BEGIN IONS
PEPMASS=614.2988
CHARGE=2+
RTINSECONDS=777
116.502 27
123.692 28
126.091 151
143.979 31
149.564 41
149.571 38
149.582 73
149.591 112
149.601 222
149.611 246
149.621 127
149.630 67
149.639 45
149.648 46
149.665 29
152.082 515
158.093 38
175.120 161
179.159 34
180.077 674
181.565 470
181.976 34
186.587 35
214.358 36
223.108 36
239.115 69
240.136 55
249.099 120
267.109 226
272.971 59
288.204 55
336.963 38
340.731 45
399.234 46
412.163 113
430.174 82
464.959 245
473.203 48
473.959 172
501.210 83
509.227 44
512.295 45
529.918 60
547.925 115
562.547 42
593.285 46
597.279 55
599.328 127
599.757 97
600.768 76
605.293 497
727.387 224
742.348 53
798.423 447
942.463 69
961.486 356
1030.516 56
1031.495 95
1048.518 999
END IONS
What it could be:
1. (ac)-HSYAQSSHIR, 75%
2. anything else, 25%
Measured neutral mass: 1226.583 Da
Explained peaks: 175.12 y1 | 288.20 y2 | 512.30 y4 | 599.33 y5 | 727.39 y6 | 798.42 y7 | 961.49 y8 | 1048.52 y9 | 180.08 b1 | 267.11 b2 | 430.17 b3 | 501.21 b4 | 158.09 y1-NH3 | 1030.52 y9-H2O | 1031.50 y9-NH3 | 249.10 b2-H2O | 412.16 b3-H2O | 152.08 a1 | 239.12 a2 | 605.29 p-H2O^2

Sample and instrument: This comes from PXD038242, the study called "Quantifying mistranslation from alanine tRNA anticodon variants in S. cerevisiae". The sample derives from Saccharomyces cerevisiae. Sample conditions: material: cells; medium: medium lacking leucine and uracil. Enzymatic digestion was performed using trypsin. How were the spectra acquired? On Orbitrap Eclipse, using HCD.